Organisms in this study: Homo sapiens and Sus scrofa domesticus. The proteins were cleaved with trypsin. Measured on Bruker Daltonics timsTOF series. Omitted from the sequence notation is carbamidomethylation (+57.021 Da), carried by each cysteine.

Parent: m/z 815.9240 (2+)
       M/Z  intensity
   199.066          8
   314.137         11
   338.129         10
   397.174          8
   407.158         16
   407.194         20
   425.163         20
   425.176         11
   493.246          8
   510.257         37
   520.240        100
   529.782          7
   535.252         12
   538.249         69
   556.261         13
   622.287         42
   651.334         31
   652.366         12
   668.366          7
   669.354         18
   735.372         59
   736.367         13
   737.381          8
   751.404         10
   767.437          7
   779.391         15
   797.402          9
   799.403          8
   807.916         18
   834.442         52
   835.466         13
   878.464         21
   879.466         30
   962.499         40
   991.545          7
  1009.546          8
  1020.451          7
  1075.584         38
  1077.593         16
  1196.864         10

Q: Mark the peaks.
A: 314.137 is int(PES); 338.129 is b3-H2O; 407.194 is y3; 425.163 is b4-H2O; 529.782 is y9-NH3^2+; 535.252 is y4; 538.249 is b5-H2O; 556.261 is b5; 622.287 is y5; 651.334 is b6-H2O; 668.366 is int(PESILQ); 669.354 is b6; 735.372 is y6; 751.404 is y13^2+; 779.391 is b7-H2O; 797.402 is b7; 834.442 is y7; 878.464 is b8-H2O; 962.499 is y8; 991.545 is b9-H2O; 1009.546 is b9; 1075.584 is y9

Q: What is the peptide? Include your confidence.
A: EPESILQVLSQMEK 99%

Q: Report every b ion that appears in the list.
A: b5, b6, b7 and b9.

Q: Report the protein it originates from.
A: Aspartate aminotransferase, cytoplasmic (GOT1, P17174, Homo sapiens), residues 277 to 290.

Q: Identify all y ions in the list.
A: y3, y4, y5, y6, y7, y8, y9 and y13.